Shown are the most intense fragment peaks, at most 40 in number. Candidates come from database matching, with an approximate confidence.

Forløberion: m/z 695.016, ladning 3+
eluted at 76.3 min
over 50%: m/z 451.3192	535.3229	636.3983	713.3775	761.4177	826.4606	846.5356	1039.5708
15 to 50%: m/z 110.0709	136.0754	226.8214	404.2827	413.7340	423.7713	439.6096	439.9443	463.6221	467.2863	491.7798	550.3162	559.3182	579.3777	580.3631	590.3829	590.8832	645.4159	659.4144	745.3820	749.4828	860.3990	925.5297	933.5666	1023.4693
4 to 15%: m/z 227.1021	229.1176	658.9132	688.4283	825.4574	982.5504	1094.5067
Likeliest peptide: (tmtpro)-VMPEVEAYDADLEAAR - near certain
Formula: C84[13C]7H144N20[15N]2O31S | Calculated monoisotopic mass: 2082.0264 Da | Bond coverage: 8 of 15 | Protein: Uncharacterized protein (Bd3641, Q6MHB0) | Position in protein: 61-76 | Measured neutral mass: 2082.026 Da | Residues the ladder does not order: P3-E4, V5-E6, A10-D11, L12-R16
Peak assignments: 136.0754: immonium Y | 404.2827: b1 | 535.3229: b2 | 559.3182: y5 | 745.3820: y7 | 761.4177: b4 | 860.3990: y8 | 1023.4693: y9 | 1094.5067: y10
Apparently also in the isolation window: (tmtpro)-STGYLVGGISPLGQK(tmtpro) (3+), giving 451.3192: y1 | 550.3162: b3 | 579.3777: y2 | 636.3983: y3 | 713.3775: b4 | 749.4828: y4 | 826.4606: b5 | 846.5356: y5 | 925.5297: b6 | 933.5666: y6 | 982.5504: b7 | 1039.5708: b8

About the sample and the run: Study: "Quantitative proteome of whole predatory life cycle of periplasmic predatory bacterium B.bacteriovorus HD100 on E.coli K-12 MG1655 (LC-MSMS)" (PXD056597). Source species: Bdellovibrio bacteriovorus HD100. The study measures the proteome of the predatory bacterium Bdellovibrio bacteriovorus HD100 across its whole predatory life cycle on Escherichia coli K-12 MG1655 prey, sampling from 15 min to 7 h after mixing, plus attack-phase predator and prey-only controls. Each biological replicate (five in total) was TMTpro 18-plex labelled with a pooled reference, then fractionated at high pH before LC-MS/MS. Sample conditions: strain: HD100 and K-12 MG1655; material: cell pellet; genotype: wild type; medium: Ca/HEPES buffer. The proteins underwent trypsin digestion. Instrument used: Orbitrap Fusion Lumos.